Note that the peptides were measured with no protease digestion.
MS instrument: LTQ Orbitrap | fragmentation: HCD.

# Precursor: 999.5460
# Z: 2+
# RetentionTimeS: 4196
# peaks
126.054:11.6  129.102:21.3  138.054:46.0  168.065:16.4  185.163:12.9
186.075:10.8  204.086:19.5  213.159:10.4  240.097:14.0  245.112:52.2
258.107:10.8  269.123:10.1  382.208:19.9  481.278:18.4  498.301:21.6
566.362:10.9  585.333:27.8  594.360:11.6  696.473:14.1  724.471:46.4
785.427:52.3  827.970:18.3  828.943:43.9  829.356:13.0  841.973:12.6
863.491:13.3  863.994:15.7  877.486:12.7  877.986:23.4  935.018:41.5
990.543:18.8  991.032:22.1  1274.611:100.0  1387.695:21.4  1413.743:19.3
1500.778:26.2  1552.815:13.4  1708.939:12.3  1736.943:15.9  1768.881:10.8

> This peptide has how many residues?
Residues: 16.

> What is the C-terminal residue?
E, that is, glutamate.

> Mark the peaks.
185.163 (a2), 213.159 (b2), 245.112 (y2), 481.278 (b4-NH3), 498.301 (b4), 585.333 (y5), 594.360 (b5-NH3), 696.473 (a6), 724.471 (b6), 785.427 (b12²⁺), 828.943 (y13²⁺), 841.973 (b13²⁺), 877.486 (b14²⁺), 877.986 (b14²⁺ 13C), 990.543 (prec-H2O²⁺), 991.032 (prec-NH3²⁺), 1274.611 (y10), 1387.695 (y11), 1413.743 (b11), 1500.778 (y12), 1552.815 (b12-NH3), 1736.943 (b14-NH3), 1768.881 (y14-NH3)

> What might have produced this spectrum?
{"VLERLLPYWNERIAPE": "99%"}

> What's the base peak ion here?
m/z 1274.611, ion y10, the last 10 residues (PYWNERIAPE), charge 1+.

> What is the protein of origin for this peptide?
Bisphosphoglycerate mutase (BPGM, P07738), residues 161 to 176.

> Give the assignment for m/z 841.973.
That's b13²⁺ at m/z 841.973, in other words the first 13 residues (VLERLLPYWNERI), charge 2+.